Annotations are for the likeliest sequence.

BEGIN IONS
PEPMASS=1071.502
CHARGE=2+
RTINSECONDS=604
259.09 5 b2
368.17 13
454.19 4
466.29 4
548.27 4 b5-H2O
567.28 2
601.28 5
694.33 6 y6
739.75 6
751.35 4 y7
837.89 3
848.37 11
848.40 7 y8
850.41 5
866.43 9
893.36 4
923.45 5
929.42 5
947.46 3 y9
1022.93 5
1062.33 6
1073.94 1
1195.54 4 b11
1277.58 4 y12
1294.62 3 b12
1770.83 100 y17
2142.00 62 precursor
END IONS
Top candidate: EEIPPADISDQVPGTESETK
Confidence: high
PTMs: none | Calculated mass: 2141.0012 Da | Intensity explained: 70% | Bond coverage: 7 of 19 | Precursor neutral mass: 2140.989 Da | Order not shown by the fragments: P4-I8, S9-Q11, T15-K20

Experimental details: Proteolysis was carried out with trypsin.